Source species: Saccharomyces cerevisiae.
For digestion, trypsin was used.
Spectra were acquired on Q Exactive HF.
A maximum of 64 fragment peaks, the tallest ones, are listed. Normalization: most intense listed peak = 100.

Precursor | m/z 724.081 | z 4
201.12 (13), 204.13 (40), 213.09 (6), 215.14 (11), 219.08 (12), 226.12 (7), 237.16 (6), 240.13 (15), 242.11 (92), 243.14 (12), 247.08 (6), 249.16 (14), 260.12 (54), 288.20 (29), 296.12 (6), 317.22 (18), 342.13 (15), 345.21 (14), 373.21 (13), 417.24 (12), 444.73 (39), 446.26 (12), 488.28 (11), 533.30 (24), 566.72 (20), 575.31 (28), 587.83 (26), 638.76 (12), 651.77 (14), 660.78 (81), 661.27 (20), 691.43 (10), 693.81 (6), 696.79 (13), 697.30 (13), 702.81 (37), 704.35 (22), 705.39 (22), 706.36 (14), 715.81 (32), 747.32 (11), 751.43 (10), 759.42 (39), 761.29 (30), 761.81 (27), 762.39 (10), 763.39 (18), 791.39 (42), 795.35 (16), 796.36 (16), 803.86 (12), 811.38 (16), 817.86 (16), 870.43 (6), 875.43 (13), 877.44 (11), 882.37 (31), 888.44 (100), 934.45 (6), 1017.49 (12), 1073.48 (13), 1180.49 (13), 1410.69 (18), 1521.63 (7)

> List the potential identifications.
DMEKEDREFPDEIELEPSESAIER
How sure: confident

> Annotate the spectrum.
417.24 → y3
488.28 → y4
575.31 → y5
704.35 → y6
791.39 → y7
888.44 → y8
444.73 → y8²⁺
1017.49 → y9
247.08 → b2
1180.49 → b9
696.79 → b11²⁺
1521.63 → b12
817.86 → b13²⁺
882.37 → b14²⁺
870.43 → y8-H2O
219.08 → a2
342.13 → PDE internal
697.30 → b11²⁺+i

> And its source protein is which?
Ribosome biogenesis protein TSR1 (TSR1, Q07381), residues 474 to 497.

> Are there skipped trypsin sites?
Yes; the enzyme missed 2, after K4 and R7.